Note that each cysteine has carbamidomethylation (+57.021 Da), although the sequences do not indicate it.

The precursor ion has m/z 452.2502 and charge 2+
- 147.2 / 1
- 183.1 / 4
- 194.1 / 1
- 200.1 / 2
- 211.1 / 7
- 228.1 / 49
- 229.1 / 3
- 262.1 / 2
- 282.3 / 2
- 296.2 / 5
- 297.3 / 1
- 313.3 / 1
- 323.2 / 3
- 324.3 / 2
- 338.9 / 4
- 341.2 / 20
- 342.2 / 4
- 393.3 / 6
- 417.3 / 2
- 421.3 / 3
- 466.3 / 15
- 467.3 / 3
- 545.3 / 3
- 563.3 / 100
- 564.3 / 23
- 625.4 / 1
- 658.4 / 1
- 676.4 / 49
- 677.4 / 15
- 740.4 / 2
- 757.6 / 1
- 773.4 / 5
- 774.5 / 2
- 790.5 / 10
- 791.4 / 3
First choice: LNLPGFDK
Conf.: very strong, 99%
Modified residues: none; Molecular formula: C42H66N10O12; Theoretical neutral mass: 902.4862 Da; Intensity explained: 90%; Bonds covered: 5 of 7; Taxon: Mesomycoplasma hyopneumoniae; Measured neutral mass: 902.486 Da
Peaks accounted for: {"y1": 147.2, "a2": 200.1, "b2-NH3": 211.1, "b2": 228.1, "a3": 313.3, "b3-H2O": 323.2, "y6++": 338.9, "b3": 341.2, "b4-NH3": 421.3, "y4": 466.3, "y4 M+1": 467.3, "y5-H2O": 545.3, "y5": 563.3, "y5 M+1": 564.3, "y6": 676.4, "y6 M+1": 677.4, "y7-NH3": 773.4, "y7-NH3 M+1": 774.5, "y7": 790.5, "y7 M+1": 791.4}

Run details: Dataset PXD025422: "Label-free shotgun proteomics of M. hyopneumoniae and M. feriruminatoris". Species listed for the study: Mesomycoplasma hyopneumoniae 232 and Mycoplasma feriruminatoris. The sample: strain: 232; material: cells; medium: Hayflick medium without glucose with 0.5% sodium pyruvate; time: 48 h growth. Proteolysis: trypsin. Spectra from LTQ Orbitrap Velos, fragmentation method CID. Expect fragment mass errors of up to 0.5 m/z.